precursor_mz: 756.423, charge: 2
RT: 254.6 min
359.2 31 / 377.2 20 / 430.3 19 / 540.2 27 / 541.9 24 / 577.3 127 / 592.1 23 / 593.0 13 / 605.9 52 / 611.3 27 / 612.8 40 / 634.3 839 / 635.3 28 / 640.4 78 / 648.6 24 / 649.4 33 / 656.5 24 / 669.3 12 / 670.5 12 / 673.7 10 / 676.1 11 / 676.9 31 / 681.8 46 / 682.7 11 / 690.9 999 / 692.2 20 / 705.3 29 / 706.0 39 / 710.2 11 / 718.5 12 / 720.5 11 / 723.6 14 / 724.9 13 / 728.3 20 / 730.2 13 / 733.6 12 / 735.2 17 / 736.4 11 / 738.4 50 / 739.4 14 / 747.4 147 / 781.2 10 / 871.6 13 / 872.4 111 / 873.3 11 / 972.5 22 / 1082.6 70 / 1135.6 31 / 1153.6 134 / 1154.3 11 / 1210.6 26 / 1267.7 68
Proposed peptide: (+229.16)-FYAFNPLAGGLL
ID confidence: 99%
Not ruled out: none
Calculated monoisotopic mass: 1510.8387 Da; Share of listed intensity explained: 22%; Bonds covered: 7 of 11; Protein match: Aldo-keto reductase family 7 member A3 (Akr7a3, P38918); Specificity: one end was not made by the enzyme; Order not fixed by the main ion series: F1-Y2, F4-N5, P6-L7
Fragment matches: 747.4 [parent-18^2], 1153.6 [b(8)], 872.4 [b(5)], 640.4 [y(7)], 1082.6 [b(7)], 1267.7 [b(10)], 359.2 [y(4)], 611.3 [b(3)], 540.2 [b(2)], 1210.6 [b(9)], 972.5 [y(10)], 430.3 [y(5)], 873.3 [b(5) 13C]

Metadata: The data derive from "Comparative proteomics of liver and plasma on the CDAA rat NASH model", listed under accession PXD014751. This one is from Rattus norvegicus. Proteins were digested with trypsin. Spectra were acquired by CID fragmentation; the instrument was Orbitrap Fusion Lumos. The fragment scans are low resolution (about ±0.5 m/z).